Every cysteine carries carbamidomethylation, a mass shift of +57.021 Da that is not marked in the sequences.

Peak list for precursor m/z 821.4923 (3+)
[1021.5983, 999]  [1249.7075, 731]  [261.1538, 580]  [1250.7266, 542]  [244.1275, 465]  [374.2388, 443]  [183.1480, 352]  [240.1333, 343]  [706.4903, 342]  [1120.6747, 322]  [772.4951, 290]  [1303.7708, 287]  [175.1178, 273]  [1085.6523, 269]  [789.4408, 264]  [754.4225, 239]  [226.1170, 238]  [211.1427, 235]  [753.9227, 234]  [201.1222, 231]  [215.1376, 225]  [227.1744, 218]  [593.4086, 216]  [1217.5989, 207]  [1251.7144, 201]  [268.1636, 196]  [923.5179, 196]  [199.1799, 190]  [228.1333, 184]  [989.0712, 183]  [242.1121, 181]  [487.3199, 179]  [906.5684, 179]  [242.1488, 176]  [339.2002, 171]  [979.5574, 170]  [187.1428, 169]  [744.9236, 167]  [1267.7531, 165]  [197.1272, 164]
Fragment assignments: [(175.1178, "b3-H2O^2+"), (183.1480, "internal PL-CO"), (187.1428, "internal TL-CO"), (197.1272, "internal TL-H2O"), (199.1799, "internal LL-CO"), (211.1427, "internal PL"), (215.1376, "internal TL"), (227.1744, "internal LL"), (228.1333, "internal LN"), (244.1275, "y2-NH3"), (261.1538, "y2"), (374.2388, "y3"), (487.3199, "y4"), (593.4086, "b5"), (706.4903, "b6"), (744.9236, "b13-H2O^2+"), (753.9227, "b13^2+"), (754.4225, "b13^2+ isotope"), (772.4951, "y7"), (789.4408, "b14^2+"), (906.5684, "b8"), (923.5179, "b17-NH3^2+"), (979.5574, "b18-H2O^2+"), (1021.5983, "b9"), (1085.6523, "y10"), (1120.6747, "b10"), (1249.7075, "b11")]
Call: RPLLIIAEDVEKEALATLILNK
Confidence: 0.99
Modified residues: none; Chemical formula: C112H196N28O33; Neutral mass: 2461.455 Da

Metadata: In terms of species, the sample is from Phaeodactylum tricornutum. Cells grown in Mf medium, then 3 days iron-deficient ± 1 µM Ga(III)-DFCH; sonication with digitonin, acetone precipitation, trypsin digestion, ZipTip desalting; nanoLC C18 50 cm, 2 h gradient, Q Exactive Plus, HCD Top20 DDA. Sample details: material: cells. The proteins had been digested by trypsin. The instrument used was Q Exactive Plus.